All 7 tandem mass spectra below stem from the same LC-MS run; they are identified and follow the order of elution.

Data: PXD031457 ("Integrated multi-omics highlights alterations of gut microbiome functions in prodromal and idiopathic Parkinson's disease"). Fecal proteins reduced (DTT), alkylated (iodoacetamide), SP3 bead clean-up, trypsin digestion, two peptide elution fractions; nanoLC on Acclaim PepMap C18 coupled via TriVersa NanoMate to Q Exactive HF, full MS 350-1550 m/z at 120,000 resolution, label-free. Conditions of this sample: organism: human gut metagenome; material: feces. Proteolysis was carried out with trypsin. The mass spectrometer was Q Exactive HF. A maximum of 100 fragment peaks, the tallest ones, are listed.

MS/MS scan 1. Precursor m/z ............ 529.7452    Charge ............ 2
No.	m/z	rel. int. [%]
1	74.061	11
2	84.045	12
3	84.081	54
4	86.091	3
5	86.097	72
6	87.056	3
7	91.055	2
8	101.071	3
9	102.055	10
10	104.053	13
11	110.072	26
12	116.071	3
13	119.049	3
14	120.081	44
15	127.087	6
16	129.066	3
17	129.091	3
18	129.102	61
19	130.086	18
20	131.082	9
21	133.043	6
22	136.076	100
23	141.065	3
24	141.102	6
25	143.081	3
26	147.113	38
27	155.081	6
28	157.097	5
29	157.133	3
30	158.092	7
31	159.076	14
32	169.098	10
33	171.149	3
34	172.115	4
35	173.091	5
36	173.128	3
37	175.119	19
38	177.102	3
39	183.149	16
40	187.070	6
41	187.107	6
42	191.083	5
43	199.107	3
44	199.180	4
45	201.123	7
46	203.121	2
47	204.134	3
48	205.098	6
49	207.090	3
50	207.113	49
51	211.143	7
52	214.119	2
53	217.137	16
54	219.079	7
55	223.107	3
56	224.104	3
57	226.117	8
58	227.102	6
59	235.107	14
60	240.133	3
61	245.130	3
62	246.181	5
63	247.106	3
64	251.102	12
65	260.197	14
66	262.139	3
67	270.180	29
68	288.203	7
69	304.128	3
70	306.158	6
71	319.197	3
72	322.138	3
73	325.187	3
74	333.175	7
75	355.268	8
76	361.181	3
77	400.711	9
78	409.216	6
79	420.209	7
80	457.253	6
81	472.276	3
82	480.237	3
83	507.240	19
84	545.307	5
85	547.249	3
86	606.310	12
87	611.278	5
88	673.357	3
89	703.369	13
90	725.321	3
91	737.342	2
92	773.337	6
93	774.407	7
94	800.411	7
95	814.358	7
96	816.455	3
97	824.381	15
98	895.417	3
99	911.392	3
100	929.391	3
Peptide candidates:
#1 YASMVSSADK [99%]
Peaks accounted for:
- 147.113: y1
- 262.139: y2
- 333.175: y3
- 420.209: y4
- 507.240: y5
- 606.310: y6
- 737.342: y7
- 824.381: y8
- 895.417: y9
- 235.107: b2
- 322.138: b3
- 129.102: y1-H2O
- 130.086: y1-NH3
- 304.128: b3-H2O
- 207.113: a2
- 84.081: immonium K-NH3
- 104.053: immonium M
- 136.076: immonium Y

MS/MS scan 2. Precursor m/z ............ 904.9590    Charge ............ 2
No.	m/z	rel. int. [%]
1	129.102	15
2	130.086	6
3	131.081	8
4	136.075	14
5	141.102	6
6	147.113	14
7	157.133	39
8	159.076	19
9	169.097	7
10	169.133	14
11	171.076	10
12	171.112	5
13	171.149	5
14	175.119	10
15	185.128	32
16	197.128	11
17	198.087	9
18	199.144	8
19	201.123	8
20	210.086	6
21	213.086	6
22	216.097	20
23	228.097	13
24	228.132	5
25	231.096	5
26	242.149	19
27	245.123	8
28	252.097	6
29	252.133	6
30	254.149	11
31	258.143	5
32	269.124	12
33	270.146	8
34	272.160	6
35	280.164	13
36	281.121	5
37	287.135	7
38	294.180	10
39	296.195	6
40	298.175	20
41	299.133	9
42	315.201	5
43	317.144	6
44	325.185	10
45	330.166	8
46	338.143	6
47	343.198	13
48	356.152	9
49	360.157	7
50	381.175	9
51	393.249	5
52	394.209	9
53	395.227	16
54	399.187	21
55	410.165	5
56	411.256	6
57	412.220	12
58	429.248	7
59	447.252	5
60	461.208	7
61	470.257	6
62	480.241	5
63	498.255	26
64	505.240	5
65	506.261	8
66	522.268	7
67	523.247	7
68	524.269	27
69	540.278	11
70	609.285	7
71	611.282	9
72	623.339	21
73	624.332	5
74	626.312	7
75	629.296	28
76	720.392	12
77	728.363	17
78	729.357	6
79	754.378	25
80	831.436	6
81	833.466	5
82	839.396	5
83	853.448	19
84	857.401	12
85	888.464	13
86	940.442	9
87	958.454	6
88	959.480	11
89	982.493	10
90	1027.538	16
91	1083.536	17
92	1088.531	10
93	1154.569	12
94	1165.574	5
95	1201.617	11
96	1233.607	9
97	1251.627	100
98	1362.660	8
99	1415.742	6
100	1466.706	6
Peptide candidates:
#1 ALGTSQPATEVMVETFK [99%]
Peaks accounted for:
- 147.113: y1
- 294.180: y2
- 395.227: y3
- 524.269: y4
- 623.339: y5
- 754.378: y6
- 853.448: y7
- 982.493: y8
- 1083.536: y9
- 1154.569: y10
- 1251.627: y11
- 626.312: y11++
- 1466.706: y13
- 185.128: b2
- 242.149: b3
- 343.198: b4
- 129.102: y1-H2O
- 130.086: y1-NH3
- 506.261: y4-H2O
- 1233.607: y11-H2O
- 1362.660: y12-NH3
- 325.185: b4-H2O
- 412.220: b5-H2O
- 540.278: b6-H2O
- 157.133: a2
- 315.201: a4
- 252.133: PAT-H2O internal
- 254.149: LGT-H2O internal
- 270.146: PAT internal
- 272.160: LGT internal
- 299.133: TSQ-H2O internal
- 317.144: TSQ internal
- 330.166: TEV internal
- 360.157: EVM internal
- 399.187: PATE internal
- 461.208: TEVM internal
- 498.255: PATEV internal
- 629.296: PATEVM internal

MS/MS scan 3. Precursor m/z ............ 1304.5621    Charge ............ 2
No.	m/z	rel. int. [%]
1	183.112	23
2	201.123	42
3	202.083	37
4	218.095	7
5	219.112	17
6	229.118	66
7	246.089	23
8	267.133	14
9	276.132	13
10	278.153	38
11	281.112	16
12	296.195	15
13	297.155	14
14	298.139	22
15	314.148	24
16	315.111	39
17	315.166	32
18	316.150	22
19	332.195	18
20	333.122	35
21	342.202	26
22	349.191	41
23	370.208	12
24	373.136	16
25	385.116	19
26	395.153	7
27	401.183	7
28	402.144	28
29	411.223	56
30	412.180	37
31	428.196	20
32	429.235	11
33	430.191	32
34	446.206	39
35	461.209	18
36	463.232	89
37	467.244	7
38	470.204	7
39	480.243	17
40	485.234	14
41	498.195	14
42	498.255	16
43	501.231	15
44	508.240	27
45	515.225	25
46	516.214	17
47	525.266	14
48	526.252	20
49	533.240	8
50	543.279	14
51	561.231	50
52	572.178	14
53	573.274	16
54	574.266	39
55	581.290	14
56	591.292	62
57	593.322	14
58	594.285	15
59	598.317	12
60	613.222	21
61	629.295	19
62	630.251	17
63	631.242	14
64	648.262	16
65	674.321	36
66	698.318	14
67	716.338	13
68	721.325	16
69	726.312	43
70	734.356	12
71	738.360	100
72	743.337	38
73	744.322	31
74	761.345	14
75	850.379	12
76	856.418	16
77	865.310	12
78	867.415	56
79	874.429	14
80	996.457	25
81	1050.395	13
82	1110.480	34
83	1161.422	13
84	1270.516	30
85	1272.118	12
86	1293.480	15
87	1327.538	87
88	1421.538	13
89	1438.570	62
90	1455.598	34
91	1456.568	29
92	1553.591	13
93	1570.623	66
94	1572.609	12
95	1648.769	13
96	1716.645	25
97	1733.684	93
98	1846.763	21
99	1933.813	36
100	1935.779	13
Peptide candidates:
#1 IDLSNMSIYDQGC(+57.02)NEEFQNAMK at M+1 [99%]
Peaks accounted for:
- 278.153: y2
- 349.191: y3
- 463.232: y4
- 591.292: y5
- 738.360: y6
- 867.415: y7
- 996.457: y8
- 1110.480: y9
- 1270.516: y10
- 1327.538: y11
- 1455.598: y12
- 1570.623: y13
- 1733.684: y14
- 1846.763: y15
- 1933.813: y16
- 229.118: b2
- 342.202: b3
- 429.235: b4
- 543.279: b5
- 674.321: b6
- 761.345: b7
- 874.429: b8
- 446.206: y4-NH3
- 574.266: y5-NH3
- 721.325: y6-NH3
- 850.379: y7-NH3
- 1438.570: y12-NH3
- 1553.591: y13-NH3
- 1716.645: y14-NH3
- 411.223: b4-H2O
- 525.266: b5-H2O
- 526.252: b5-NH3
- 743.337: b7-H2O
- 744.322: b7-NH3
- 856.418: b8-H2O
- 201.123: a2
- 202.083: SN internal
- 218.095: NM-CO internal
- 246.089: NM internal
- 276.132: FQ internal
- 297.155: LSN-H2O internal
- 298.139: DLS-H2O internal
- 314.148: QNA internal
- 315.111: SNM-H2O internal
- 315.166: LSN internal
- 316.150: DLS internal
- 333.122: SNM internal
- 373.136: NEE internal
- 430.191: DLSN internal

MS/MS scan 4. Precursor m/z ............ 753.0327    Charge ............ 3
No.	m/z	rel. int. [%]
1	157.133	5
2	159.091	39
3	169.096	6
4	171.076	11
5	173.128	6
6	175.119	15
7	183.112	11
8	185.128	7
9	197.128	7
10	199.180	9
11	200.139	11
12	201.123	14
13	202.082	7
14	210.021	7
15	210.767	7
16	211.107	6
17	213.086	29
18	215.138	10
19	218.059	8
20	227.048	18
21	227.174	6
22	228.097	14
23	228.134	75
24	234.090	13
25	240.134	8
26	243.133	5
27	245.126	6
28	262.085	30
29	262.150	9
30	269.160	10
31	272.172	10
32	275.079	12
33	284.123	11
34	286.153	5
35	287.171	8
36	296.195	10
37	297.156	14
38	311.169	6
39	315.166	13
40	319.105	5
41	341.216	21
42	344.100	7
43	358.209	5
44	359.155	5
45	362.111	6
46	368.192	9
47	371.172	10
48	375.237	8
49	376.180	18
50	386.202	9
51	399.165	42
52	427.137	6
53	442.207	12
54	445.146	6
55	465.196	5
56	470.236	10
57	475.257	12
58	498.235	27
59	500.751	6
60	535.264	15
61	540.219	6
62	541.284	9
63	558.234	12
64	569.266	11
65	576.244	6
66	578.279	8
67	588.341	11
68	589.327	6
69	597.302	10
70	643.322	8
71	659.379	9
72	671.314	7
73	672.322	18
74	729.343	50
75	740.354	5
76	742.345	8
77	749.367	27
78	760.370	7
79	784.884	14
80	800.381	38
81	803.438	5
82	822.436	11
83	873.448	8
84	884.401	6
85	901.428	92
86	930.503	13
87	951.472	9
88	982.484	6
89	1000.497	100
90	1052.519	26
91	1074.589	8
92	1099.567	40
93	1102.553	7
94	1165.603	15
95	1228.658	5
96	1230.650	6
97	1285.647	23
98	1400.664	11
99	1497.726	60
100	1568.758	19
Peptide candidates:
#1 TC(+57.02)GGSLIAPDWVVTAGHC(+57.02)ISR [99%]
Peaks accounted for:
- 175.119: y1
- 262.150: y2
- 375.237: y3
- 535.264: y4
- 672.322: y5
- 729.343: y6
- 800.381: y7
- 901.428: y8
- 1000.497: y9
- 500.751: y9++
- 1099.567: y10
- 1285.647: y11
- 643.322: y11++
- 1400.664: y12
- 1497.726: y13
- 749.367: y13++
- 1568.758: y14
- 784.884: y14++
- 262.085: b2
- 319.105: b3
- 576.244: b6
- 760.370: b8
- 245.126: y2-NH3
- 358.209: y3-NH3
- 884.401: y8-NH3
- 982.484: y9-H2O
- 541.284: y10-H2O++
- 740.354: y13-H2O++
- 445.146: b5-H2O
- 558.234: b6-H2O
- 671.314: b7-H2O
- 742.345: b8-H2O
- 234.090: a2
- 157.133: IA-CO internal
- 169.096: AP internal
- 173.128: SL-CO internal
- 183.112: SL-H2O internal
- 185.128: IA internal
- 199.180: LI-CO internal
- 201.123: SL internal
- 202.082: GGS internal
- 213.086: PD internal
- 218.059: C(+57.02)G internal
- 227.174: LI internal
- 275.079: C(+57.02)GG internal
- 284.123: APD internal
- 286.153: WV internal
- 315.166: GGSL internal
- 362.111: C(+57.02)GGS internal
- 399.165: PDW internal
- 498.235: PDWV internal
- 597.302: PDWVV internal
- 159.091: immonium W

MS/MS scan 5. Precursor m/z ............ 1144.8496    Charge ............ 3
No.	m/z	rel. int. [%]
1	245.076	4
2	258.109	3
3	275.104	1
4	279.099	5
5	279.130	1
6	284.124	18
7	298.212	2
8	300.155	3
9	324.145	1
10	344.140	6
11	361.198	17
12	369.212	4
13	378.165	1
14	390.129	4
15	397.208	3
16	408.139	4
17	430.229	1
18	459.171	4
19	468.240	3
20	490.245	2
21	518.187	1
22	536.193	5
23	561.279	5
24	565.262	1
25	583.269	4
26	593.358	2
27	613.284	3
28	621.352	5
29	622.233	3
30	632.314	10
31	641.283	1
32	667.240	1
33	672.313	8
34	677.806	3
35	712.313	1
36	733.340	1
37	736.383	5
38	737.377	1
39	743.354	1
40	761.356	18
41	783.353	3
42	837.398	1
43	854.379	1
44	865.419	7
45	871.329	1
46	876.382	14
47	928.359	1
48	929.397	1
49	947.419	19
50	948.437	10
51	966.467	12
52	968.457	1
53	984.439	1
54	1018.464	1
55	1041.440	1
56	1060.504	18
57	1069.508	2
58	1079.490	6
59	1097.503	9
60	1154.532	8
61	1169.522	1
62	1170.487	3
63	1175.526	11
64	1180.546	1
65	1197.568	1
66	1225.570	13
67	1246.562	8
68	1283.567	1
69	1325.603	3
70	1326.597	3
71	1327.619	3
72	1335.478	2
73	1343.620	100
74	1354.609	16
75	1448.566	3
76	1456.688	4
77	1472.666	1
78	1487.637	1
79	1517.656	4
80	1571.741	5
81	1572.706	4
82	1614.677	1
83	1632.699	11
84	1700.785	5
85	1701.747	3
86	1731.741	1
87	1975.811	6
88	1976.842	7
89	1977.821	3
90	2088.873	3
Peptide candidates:
#1 AILWHDETMGAEYDVEDIPADLADEAAEWR at M+1 [99%]
Peaks accounted for:
- 361.198: y2
- 490.245: y3
- 561.279: y4
- 632.314: y5
- 761.356: y6
- 876.382: y7
- 947.419: y8
- 1060.504: y9
- 1175.526: y10
- 1246.562: y11
- 1343.620: y12
- 672.313: y12++
- 1456.688: y13
- 1571.741: y14
- 1700.785: y15
- 298.212: b3
- 621.352: b5
- 736.383: b6
- 865.419: b7
- 966.467: b8
- 1097.503: b9
- 1154.532: b10
- 1225.570: b11
- 613.284: b11++
- 1354.609: b12
- 677.806: b12++
- 1517.656: b13
- 1632.699: b14
- 1731.741: b15
- 1975.811: b17
- 743.354: y6-H2O
- 929.397: y8-H2O
- 1325.603: y12-H2O
- 1326.597: y12-NH3
- 1079.490: b9-H2O
- 1614.677: b14-H2O
- 593.358: a5
- 1069.508: a9
- 1197.568: a11
- 245.076: DE internal
- 258.109: GAE internal
- 279.099: YD internal
- 284.124: PAD internal
- 300.155: ADL internal
- 324.145: WH internal
- 378.165: YDV internal
- 390.129: EYD-H2O internal
- 397.208: DIPA internal
- 408.139: EYD internal
- 459.171: DVED internal
- 583.269: PADLAD internal

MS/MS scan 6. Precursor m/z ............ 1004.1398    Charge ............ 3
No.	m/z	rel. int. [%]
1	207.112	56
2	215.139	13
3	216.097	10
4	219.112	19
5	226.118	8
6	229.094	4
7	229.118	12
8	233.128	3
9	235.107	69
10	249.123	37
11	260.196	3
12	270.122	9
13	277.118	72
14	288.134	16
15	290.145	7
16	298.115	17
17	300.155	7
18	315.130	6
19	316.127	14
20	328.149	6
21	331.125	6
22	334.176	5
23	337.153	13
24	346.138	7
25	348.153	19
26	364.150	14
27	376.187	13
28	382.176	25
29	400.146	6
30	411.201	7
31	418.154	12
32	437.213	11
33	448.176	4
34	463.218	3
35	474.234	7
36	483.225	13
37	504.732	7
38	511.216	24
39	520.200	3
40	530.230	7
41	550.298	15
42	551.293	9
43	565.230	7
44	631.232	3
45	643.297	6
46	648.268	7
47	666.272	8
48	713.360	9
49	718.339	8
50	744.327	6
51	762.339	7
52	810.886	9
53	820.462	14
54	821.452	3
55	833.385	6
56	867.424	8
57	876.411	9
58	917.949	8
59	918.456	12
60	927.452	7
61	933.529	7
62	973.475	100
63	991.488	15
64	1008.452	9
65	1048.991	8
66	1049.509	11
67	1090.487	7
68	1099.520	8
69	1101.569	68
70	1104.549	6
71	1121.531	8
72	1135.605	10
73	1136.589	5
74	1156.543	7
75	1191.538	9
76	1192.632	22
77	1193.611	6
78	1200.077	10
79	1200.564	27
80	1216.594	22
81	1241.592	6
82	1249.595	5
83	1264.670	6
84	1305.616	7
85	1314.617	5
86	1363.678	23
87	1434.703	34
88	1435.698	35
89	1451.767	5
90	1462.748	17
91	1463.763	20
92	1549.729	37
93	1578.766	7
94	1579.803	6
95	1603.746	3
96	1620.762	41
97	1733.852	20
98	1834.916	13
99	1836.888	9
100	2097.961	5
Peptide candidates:
#1 YAFEVSNTDFTLADAFDKPYYLFDR at M+2 [99%]
Peaks accounted for:
- 290.145: y2
- 437.213: y3
- 219.112: y3++
- 550.298: y4
- 713.360: y5
- 973.475: y7
- 1101.569: y8
- 551.293: y8++
- 1216.594: y9
- 1363.678: y10
- 1434.703: y11
- 1549.729: y12
- 1620.762: y13
- 810.886: y13++
- 1733.852: y14
- 867.424: y14++
- 1834.916: y15
- 917.949: y15++
- 991.488: y16++
- 1048.991: y17++
- 1099.520: y18++
- 1156.543: y19++
- 1249.595: y21++
- 876.411: y22+++
- 235.107: b2
- 382.176: b3
- 511.216: b4
- 1603.746: y13-NH3
- 1191.538: y20-NH3++
- 1305.616: y22-NH3++
- 207.112: a2
- 483.225: a4
- 215.139: TL internal
- 216.097: NT internal
- 229.118: EV internal
- 249.123: FT internal
- 277.118: FE internal
- 300.155: LAD internal
- 331.125: NTD internal
- 346.138: TDF-H2O internal
- 348.153: AFE internal
- 364.150: TDF internal
- 376.187: FEV internal
- 418.154: SNTD internal
- 463.218: FEVS internal
- 918.456: y15++ M+1
- 1435.698: y11 M+1

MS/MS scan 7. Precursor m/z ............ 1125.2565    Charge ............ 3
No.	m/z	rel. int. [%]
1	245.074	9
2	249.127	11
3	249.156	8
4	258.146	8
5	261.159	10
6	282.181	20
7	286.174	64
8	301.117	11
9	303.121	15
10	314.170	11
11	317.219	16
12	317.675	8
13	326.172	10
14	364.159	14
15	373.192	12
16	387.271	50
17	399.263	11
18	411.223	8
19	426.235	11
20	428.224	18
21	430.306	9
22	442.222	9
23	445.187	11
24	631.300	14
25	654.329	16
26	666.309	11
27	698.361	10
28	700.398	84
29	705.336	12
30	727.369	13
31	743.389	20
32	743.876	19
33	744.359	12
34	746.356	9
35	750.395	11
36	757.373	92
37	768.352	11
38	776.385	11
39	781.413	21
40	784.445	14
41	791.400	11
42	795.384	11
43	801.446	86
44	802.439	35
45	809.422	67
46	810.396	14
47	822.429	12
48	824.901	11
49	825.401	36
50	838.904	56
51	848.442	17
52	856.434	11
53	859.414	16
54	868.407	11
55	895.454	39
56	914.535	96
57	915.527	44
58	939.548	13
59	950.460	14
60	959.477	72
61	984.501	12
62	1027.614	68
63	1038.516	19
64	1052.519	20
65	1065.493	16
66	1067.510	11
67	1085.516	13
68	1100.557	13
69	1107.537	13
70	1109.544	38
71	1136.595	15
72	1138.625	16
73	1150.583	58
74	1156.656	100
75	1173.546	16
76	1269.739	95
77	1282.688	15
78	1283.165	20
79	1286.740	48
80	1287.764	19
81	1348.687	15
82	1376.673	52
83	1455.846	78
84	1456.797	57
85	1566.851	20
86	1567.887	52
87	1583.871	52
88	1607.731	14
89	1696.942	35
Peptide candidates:
#1 VTVGSVEHPMLPEHYIQWIELLTPTDVLR at M+1 [99%]
Peaks accounted for:
- 387.271: y3
- 700.398: y6
- 801.446: y7
- 914.535: y8
- 1027.614: y9
- 1156.656: y10
- 1269.739: y11
- 1455.846: y12
- 1583.871: y13
- 1696.942: y14
- 1282.688: y21++
- 809.422: b8
- 1150.583: b11
- 1376.673: b13
- 757.373: b14++
- 838.904: b15++
- 895.454: b16++
- 959.477: b17++
- 1052.519: b18++
- 1138.625: y10-H2O
- 1566.851: y13-NH3
- 282.181: b3-H2O
- 426.235: b5-H2O
- 791.400: b8-H2O
- 950.460: b17-H2O++
- 1100.557: b19-NH3++
- 1348.687: a13
- 258.146: TVG internal
- 364.159: EHP internal
- 705.336: PMLPEH internal